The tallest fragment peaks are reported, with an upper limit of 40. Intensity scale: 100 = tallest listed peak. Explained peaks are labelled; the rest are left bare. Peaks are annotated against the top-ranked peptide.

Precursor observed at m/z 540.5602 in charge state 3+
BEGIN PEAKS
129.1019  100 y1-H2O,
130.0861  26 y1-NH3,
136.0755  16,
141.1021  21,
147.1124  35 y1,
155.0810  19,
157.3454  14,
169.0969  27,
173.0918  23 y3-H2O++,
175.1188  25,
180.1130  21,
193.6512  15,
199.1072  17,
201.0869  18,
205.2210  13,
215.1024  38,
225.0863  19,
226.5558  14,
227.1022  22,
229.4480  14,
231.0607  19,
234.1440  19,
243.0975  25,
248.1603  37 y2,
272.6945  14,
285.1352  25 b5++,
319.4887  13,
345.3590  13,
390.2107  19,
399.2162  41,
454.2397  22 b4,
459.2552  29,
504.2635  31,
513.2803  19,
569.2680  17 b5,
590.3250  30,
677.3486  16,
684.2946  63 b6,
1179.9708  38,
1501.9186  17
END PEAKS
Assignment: (+26)-RAAEDDEDDDVDTK (35%)
Neutral mass: 1618.659 Da

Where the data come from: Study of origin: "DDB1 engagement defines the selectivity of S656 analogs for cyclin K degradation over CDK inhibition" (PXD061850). Organism: Homo sapiens. Protein digestion was performed with trypsin. Recorded with HCD fragmentation (instrument: Q Exactive HF).